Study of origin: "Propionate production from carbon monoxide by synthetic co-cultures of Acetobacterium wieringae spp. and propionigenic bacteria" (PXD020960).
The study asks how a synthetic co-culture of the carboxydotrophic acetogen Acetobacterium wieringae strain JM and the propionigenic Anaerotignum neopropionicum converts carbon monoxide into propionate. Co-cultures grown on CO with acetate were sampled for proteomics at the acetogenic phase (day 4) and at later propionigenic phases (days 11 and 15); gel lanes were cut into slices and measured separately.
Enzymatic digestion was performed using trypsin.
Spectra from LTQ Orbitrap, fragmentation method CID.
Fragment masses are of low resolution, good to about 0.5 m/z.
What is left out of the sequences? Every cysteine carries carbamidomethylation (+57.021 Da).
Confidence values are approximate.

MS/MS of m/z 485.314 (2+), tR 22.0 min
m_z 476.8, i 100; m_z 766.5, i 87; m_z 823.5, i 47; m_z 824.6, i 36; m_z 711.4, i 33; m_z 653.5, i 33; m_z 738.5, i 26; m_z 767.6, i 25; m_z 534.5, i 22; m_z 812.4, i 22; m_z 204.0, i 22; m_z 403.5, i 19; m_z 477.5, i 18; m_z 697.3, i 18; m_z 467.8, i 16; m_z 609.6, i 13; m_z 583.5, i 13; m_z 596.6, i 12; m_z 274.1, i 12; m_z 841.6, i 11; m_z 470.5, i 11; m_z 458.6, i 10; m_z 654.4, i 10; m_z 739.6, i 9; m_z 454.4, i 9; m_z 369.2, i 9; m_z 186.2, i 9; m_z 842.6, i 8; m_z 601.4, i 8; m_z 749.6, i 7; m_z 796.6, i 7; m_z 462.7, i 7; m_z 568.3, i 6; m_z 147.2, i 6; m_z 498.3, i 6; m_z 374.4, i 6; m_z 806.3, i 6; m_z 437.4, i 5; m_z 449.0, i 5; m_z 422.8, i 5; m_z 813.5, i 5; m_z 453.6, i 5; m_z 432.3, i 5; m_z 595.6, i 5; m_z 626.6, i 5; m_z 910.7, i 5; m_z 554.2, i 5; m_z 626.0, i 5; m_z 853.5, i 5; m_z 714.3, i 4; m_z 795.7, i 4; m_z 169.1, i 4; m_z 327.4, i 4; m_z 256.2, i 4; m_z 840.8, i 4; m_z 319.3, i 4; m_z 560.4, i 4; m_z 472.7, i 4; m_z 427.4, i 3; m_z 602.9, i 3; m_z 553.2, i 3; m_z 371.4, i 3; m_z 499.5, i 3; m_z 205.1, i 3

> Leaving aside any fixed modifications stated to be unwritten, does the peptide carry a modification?
No, none to report.

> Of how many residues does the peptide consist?
Number of residues: 9.

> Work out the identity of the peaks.
476.8: p-H2O++
766.5: b7
823.5: b8
653.5: b6
738.5: a7
767.6: b7 isotope
204.0: y2
654.4: b6 isotope
454.4: a4
369.2: b3
186.2: y2-H2O
601.4: y6
147.2: y1
374.4: y4
256.2: b2

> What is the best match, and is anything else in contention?
RVILNGLGK [very high]

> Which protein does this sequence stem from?
GGGtGRT protein (CLNEO_24910, A0A136WCA3, Anaerotignum neopropionicum), residues 150 to 158 (not unique: other genes encoding it, 3).

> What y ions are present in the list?
y1, y2, y4 and y6.

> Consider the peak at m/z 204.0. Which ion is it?
Identity of m/z 204.0: y2 - the last 2 residues (GK), charge 1+.

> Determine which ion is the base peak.
mz=476.8; ion=p-H2O++; description=the whole peptide after loss of water